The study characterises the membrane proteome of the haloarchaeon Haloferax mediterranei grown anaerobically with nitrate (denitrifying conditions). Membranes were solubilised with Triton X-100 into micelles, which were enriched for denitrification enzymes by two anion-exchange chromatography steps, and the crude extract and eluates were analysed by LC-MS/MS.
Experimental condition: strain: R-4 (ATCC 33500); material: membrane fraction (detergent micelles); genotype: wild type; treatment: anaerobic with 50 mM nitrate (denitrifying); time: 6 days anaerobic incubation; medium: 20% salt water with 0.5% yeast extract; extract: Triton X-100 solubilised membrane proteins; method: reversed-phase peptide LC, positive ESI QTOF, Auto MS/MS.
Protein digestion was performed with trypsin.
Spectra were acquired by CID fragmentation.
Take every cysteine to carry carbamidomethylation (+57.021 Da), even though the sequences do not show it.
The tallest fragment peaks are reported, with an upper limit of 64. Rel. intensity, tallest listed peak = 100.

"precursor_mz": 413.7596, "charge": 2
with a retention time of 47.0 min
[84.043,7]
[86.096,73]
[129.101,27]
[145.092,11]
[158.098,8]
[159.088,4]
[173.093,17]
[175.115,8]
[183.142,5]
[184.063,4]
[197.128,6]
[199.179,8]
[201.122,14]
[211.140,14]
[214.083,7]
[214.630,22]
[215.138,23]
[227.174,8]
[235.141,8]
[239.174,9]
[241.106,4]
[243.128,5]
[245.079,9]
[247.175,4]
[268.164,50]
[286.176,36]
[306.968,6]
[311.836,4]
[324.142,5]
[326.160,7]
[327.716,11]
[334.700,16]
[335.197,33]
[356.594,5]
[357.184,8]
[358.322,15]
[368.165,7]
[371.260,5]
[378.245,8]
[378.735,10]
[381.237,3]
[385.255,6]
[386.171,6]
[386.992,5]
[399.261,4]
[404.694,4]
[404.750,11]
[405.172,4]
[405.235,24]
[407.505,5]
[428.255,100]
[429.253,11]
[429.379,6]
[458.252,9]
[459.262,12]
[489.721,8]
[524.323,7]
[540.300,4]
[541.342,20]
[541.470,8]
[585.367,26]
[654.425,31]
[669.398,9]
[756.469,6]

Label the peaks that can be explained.
- 86.096: immonium L/I
- 173.093: b2
- 197.128: int TI-H2O
- 199.179: int IL-CO
- 215.138: int TI
- 227.174: int IL
- 268.164: b3-H2O
- 286.176: b3
- 327.716: y6++
- 378.245: y7++
- 399.261: b4
- 404.750: precursor-H2O++
- 428.255: y4
- 524.323: y5-NH3
- 541.342: y5
- 654.425: y6

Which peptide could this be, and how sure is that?
ATILPGVR (confidence 95%)

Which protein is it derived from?
Acetyltransferase (maa, I3R5E6), residues 130 to 137.

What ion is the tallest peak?
The ion y4 accounts for m/z 428.255: the last 4 residues (PGVR), charge 1+.